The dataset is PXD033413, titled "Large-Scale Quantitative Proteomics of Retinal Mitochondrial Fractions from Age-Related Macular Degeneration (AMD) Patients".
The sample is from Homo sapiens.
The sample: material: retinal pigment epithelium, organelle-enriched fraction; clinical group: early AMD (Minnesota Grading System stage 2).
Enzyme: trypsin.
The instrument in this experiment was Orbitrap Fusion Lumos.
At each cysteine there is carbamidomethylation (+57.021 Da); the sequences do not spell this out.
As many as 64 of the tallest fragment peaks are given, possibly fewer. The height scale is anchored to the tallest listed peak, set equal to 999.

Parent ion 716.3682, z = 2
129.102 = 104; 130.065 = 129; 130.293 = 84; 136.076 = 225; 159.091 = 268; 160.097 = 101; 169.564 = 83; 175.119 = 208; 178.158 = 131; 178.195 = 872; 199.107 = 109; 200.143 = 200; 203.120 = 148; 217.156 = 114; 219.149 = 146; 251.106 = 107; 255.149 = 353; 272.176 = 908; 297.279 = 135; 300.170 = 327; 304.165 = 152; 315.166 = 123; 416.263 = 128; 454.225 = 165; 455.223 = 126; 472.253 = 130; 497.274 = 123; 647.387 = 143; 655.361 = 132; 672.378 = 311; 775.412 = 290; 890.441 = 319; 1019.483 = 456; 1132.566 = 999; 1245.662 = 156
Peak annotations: 1132.566 [y10], 272.176 [a2], 1019.483 [y9], 300.170 [b2], 890.441 [y8], 775.412 [y7], 159.091 [imm W], 175.119 [y1], 1245.662 [y11], 416.263 [y4]
Assignment: WLLEDEMVGALR
Estimated confidence: 0.99
Lower-ranked matches: nothing close
Monoisotopic mass: 1430.7228 Da
Error: -0.7 ppm
Protein: KICSTOR complex protein SZT2 (SZT2, Q5T011)
Order not shown by the fragments: E6-V8, G9-L11